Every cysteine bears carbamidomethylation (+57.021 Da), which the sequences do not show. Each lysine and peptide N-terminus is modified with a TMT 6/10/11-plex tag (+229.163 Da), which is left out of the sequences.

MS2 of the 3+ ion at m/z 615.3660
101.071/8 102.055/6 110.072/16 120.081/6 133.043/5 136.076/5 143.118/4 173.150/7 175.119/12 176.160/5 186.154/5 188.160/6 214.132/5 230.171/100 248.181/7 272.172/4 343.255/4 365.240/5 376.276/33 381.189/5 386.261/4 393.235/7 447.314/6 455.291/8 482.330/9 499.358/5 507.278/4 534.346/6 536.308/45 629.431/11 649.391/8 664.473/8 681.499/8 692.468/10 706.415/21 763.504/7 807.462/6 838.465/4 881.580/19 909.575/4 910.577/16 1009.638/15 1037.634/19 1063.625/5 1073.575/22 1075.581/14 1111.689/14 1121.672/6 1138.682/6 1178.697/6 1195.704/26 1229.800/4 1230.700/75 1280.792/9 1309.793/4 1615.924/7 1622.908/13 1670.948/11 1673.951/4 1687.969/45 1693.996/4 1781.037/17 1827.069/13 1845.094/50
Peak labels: 376.276 -> y1 +K, 536.308 -> y2 +C, 649.391 -> y3 +I, 706.415 -> y4 +G, 807.462 -> y5 +T, 343.255 -> b1 +I, 499.358 -> b2 +R, 909.575 -> b6, 455.291 -> b6^2, 1037.634 -> b7 +Q, 1138.682 -> b8 +T, 1195.704 -> b9 +G, 482.330 -> b2-NH3, 692.468 -> b4-NH3, 763.504 -> b5-NH3, 881.580 -> a6, 1009.638 -> a7, 101.071 -> imm. Q, 102.055 -> imm. E, 133.043 -> imm. C(cam), 230.171 -> whole tag
Possible sequences:
1) IRPIAEQTGICK: high, 99%
Mods: only the fixed ones
Formula: C75[13C]8H144N20[15N]2O22S
Theoretical neutral mass: 1843.0755 Da
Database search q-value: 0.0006
Protein match: Lysine-specific demethylase 5B (KDM5B, Q9UGL1)
Protein positions: 52-63

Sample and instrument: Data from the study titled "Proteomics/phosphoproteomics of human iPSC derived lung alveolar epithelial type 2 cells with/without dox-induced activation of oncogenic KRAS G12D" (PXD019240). The sample analysed here came from Homo sapiens. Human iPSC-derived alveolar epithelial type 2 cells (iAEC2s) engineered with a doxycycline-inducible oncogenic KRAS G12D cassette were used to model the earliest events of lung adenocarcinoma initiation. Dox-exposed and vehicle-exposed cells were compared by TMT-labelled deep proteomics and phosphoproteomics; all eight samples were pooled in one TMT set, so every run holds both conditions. The sample: strain: iPSC line with NKX2-1 GFP and SFTPC tdTomato reporters; material: iPSC-derived alveolar epithelial type 2 cells; genotype: doxycycline-inducible KRAS G12D in AAVS1; extract: whole proteome; tmt mix: doxycycline vs vehicle. Digested with trypsin. Instrument of acquisition: Q Exactive HF-X. Fragment m/z values are singly charged equivalents where a charge could be assigned, and as recorded otherwise.